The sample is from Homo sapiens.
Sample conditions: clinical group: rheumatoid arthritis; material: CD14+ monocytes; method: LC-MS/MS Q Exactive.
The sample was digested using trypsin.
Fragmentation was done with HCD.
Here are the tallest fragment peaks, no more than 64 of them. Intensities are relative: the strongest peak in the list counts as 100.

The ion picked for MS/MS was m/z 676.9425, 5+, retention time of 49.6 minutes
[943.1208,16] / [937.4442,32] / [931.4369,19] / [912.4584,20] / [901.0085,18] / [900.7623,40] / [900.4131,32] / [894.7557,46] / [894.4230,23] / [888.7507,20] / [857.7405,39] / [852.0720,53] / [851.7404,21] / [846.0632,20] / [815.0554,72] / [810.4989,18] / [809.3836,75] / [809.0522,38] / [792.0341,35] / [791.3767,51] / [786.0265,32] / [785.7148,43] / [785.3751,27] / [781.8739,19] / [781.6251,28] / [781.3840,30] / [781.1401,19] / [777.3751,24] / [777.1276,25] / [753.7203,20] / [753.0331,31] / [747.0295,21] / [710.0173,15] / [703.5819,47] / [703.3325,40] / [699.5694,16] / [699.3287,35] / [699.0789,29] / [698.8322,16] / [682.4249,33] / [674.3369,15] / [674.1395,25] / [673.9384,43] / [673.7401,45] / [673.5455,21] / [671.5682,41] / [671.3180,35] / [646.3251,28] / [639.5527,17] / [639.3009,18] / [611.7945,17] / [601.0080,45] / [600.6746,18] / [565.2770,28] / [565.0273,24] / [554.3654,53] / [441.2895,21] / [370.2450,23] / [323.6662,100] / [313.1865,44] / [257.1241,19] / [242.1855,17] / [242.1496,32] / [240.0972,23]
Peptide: KIQALQQQADEAEDRAQGLQRELDGERER
Est. probability: 90%
Calculated monoisotopic mass: 3379.6829 Da | Precursor mass error: -2.0 ppm | Explained intensity: 28% | Cleavages seen: 10 of 28 | Protein match: Tropomyosin alpha-4 chain (TPM4, P67936) | Location: 13-41 | Species: Homo sapiens | Neutral mass: 3379.676 Da
Peak labels: 242.1855 = b2 | 257.1241 = AQG internal | 313.1865 = IQA internal | 323.6662 = y5^2+ | 370.2450 = b3 | 554.3654 = b5 | 646.3251 = y5 | 682.4249 = b6 | 710.0173 = y18^3+ | 753.0331 = y19^3+ | 791.3767 = y20^3+ | 815.0554 = y21^3+ | 857.7405 = y22^3+ | 912.4584 = b24^3+ | 943.1208 = y24^3+